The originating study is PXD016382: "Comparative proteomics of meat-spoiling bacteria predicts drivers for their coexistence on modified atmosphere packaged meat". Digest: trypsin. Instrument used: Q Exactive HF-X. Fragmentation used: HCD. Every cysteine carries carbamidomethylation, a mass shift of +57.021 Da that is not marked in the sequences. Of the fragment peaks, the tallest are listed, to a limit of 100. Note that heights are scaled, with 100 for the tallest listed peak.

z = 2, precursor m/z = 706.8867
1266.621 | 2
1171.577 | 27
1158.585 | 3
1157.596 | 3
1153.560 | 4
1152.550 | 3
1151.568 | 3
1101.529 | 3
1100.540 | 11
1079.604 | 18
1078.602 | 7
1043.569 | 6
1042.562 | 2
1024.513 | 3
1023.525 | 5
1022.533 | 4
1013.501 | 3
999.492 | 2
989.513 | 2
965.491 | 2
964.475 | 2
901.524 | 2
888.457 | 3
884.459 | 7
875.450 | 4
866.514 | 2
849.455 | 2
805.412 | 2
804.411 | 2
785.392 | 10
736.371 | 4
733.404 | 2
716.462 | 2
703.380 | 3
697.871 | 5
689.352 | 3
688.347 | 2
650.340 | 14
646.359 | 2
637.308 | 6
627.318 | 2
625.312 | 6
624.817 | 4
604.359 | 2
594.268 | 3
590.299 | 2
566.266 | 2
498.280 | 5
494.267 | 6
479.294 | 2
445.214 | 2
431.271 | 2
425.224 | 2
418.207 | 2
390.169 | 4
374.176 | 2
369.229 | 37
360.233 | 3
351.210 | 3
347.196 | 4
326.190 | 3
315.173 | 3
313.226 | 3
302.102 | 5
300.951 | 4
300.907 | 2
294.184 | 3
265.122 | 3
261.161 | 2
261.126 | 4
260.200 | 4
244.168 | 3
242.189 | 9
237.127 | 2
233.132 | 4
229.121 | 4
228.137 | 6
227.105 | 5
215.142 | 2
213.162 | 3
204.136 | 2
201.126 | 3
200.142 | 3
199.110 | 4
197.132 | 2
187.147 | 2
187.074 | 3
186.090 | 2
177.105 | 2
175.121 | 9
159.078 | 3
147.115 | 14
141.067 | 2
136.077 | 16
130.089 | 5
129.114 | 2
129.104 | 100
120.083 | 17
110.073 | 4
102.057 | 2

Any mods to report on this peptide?
No modifications to list.

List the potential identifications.
IKASEVGTEFGFK - 0.99

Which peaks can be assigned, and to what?
102.06 imm E, 120.08 imm F, 129.10 y1-H2O, 130.09 y1-NH3, 147.12 y1, 242.19 b2, 294.18 y2, 313.23 b3, 351.21 y3, 498.28 y4, 624.82 b12-H2O²⁺, 625.31 b12-NH3²⁺, 627.32 y5, 650.34 y12²⁺, 697.87 precursor-H2O²⁺, 785.39 y7, 884.46 y8, 1013.50 y9, 1100.54 y10, 1153.56 y11-H2O, 1171.58 y11

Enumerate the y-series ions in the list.
y1, y2, y3, y4, y5, y7, y8, y9, y10, y11 and y12.